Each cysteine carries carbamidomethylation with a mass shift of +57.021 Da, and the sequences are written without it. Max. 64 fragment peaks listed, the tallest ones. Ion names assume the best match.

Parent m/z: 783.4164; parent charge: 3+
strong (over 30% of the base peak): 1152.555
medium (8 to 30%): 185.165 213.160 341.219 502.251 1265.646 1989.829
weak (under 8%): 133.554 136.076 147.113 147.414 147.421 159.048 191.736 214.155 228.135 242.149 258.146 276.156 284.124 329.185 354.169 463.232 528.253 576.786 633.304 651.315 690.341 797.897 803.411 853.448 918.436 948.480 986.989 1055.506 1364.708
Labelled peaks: 147.113: y1, 185.165: a2, 213.160: b2, 214.155: internal QL-CO, 228.135: internal VQ, 242.149: internal QL, 258.146: y2-H2O, 276.156: y2, 329.185: internal TQV, 341.219: b3, 463.232: internal IPHD, 502.251: y4, 528.253: y9++, 576.786: y10++, 651.315: internal PHDIST, 690.341: y6, 803.411: y7, 918.436: y8, 1055.506: y9, 1152.555: y10, 1265.646: y11, 1364.708: y12
Interpretation: IVQLEATTQVIPHDISTPEEK, 0.99
Modified residues: none
Formula: C103H170N26O36
Calculated mass: 2347.2271 Da
Explained intensity: 83%
Protein: Nesprin-1-like isoform X1 (LOC113497210, A0A7E5VVT2)
Neutral mass: 2347.227 Da
Residues the ladder does not order: I1-V2, L4-Q9, S16-T17, P18-E19

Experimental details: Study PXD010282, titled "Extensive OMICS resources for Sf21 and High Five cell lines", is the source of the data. Species listed for the study: Spodoptera frugiperda and Trichoplusia ni. The sample: strain: High Five; material: cells; extract: tryptic peptides, high pH reversed-phase prefractionated; method: MaxQuant Andromeda peak list, HCD FTMS. Digestion: trypsin. Multiply charged fragments may be listed at their singly charged m/z, since the data were charge-deconvoluted.